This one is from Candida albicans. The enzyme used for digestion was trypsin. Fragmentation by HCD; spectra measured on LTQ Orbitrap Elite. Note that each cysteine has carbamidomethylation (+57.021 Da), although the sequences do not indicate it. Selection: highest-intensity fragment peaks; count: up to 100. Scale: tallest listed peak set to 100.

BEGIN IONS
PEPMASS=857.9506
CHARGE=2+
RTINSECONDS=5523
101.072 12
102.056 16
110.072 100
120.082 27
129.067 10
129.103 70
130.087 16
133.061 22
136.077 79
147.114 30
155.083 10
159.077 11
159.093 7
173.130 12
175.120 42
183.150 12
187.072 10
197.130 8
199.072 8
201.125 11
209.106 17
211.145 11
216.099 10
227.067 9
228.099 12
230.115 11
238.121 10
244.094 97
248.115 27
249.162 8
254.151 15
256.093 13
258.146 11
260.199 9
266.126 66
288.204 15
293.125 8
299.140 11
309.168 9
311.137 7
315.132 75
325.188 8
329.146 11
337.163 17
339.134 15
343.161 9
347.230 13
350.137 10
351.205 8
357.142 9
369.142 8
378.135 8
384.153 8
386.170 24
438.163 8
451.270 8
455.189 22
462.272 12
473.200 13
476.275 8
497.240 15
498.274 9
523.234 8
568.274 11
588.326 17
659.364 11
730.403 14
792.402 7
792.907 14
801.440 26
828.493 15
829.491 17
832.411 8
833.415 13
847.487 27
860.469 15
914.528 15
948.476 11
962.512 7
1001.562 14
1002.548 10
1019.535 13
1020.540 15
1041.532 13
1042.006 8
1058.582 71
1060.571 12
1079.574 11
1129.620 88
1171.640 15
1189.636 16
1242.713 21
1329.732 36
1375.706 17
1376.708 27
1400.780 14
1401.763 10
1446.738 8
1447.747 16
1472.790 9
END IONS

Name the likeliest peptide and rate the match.
DQAASIAGSIAAAHYIR
Certainty: very strong
Could also be: -

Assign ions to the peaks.
101.072 Imm-Q | 110.072 Imm-H | 129.067 internal AG | 136.077 Imm-Y | 159.077 internal AS | 173.130 internal SI-CO | 175.120 y1 | 201.125 internal SI | 209.106 internal AH | 216.099 a2 | 227.067 b2-NH3 | 230.115 internal AAS | 244.094 b2 | 258.146 internal GSI | 288.204 y2 | 315.132 b3 | 369.142 b4-NH3 | 386.170 b4 | 451.270 y3 | 455.189 b5-H2O | 473.200 b5 | 568.274 b6-H2O | 588.326 y4 | 659.364 y5 | 730.403 y6 | 801.440 y7 | 914.528 y8 | 1001.562 y9 | 1058.582 y10 | 1129.620 y11 | 1242.713 y12 | 1329.732 y13 | 1400.780 y14

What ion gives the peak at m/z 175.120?
The signal at m/z 175.120 corresponds to y1, namely the last residue (R), charge 1+.

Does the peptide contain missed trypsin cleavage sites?
None present.

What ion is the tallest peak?
The signal at m/z 110.072 is annotated Imm-H: the immonium ion of histidine.

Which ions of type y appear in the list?
y1, y2, y3, y4, y5, y6, y7, y8, y9, y10, y11, y12, y13 and y14.